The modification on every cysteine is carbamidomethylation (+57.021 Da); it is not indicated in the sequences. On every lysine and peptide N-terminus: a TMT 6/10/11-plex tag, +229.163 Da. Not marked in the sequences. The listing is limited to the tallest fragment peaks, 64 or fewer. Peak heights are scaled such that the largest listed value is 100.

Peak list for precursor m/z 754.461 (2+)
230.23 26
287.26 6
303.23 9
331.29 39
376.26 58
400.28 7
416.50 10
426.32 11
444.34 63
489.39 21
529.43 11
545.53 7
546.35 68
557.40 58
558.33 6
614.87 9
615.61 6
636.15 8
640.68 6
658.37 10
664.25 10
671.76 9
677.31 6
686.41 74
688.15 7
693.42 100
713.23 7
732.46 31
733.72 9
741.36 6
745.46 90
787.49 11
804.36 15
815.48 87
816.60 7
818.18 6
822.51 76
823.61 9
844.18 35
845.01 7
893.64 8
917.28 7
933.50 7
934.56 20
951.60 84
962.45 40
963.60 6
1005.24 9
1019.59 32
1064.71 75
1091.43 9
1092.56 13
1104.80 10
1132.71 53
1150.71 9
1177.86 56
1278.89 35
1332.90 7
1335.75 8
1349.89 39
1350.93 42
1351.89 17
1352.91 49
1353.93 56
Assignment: TLLEEFGLK (confident, 99%)
Calculated mass: 1506.9063 Da
Intensity explained: 68%
Cleavages seen: 8 of 8
Protein match: V-type proton ATPase subunit H (PAPYR_4911, A0ABQ8UIR4)
Residues: 398-406
Order not shown by the fragments: none
Annotated peaks: 376.26 is y1, 489.39 is y2, 546.35 is y3, 693.42 is y4, 822.51 is y5, 951.60 is y6, 1064.71 is y7, 1177.86 is y8, 331.29 is b1, 444.34 is b2, 557.40 is b3, 686.41 is b4, 815.48 is b5, 962.45 is b6, 1019.59 is b7, 1132.71 is b8, 933.50 is y6-H2O, 426.32 is b2-H2O, 303.23 is a1, 529.43 is a3, 787.49 is a5, 934.56 is y6-NH3 or a6, 745.46 is p-H2O++, 558.33 is b3 M+1, 816.60 is b5 M+1, 823.61 is y5 M+1, 963.60 is b6 M+1

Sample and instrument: The origin of the sample is Paratrimastix pyriformis. Sample details: material: cells; tmt channels: differential centrifugation subcellular fractions (LOPIT). Peptides were produced with trypsin as the protease. Which instrument and fragmentation? Orbitrap Fusion and CID. Low-resolution MS/MS; allow 0.5 m/z on fragment masses.